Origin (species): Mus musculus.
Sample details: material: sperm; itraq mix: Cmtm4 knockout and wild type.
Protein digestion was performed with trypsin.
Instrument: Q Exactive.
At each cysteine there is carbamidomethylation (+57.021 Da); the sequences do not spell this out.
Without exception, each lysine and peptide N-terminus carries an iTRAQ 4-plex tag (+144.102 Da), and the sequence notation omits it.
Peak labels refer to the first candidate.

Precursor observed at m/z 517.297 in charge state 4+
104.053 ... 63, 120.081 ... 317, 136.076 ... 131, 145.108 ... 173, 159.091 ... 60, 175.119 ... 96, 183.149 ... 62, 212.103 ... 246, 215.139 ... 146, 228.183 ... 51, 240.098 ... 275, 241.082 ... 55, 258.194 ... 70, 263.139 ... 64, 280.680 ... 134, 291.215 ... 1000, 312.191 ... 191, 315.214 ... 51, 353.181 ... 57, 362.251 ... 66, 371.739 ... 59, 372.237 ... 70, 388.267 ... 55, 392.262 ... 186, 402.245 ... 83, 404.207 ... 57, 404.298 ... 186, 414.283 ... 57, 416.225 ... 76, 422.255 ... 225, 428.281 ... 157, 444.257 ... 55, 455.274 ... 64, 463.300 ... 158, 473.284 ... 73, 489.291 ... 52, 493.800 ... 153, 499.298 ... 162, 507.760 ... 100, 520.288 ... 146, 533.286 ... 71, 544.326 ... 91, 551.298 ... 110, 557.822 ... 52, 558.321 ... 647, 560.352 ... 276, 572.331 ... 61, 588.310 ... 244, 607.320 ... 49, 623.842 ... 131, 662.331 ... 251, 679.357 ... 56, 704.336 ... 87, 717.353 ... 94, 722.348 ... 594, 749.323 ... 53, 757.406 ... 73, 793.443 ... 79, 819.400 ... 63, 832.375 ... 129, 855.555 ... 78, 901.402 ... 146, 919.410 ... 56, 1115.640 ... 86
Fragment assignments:
M immonium	104.05
F immonium	120.08
whole tag	145.11
y4²⁺	280.68
y1	291.22
b4²⁺	371.74
y2	392.26
y6-NH3²⁺	402.25
b5²⁺	428.28
y3	463.30
b6²⁺	493.80
b7²⁺	558.32
y4	560.35
b8²⁺	623.84
b11-H2O²⁺	793.44
b5	855.56
b7	1115.64
Peptide call: KVPELMEMFLPATK (prob. 99%)
Chemical formula: C87[13C]9H160N19[15N]3O23S2
Monoisotopic mass: 2065.1681 Da
Cleavages seen: 9 of 13
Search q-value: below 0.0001
Order taken from the database: K1-E4, F9-L10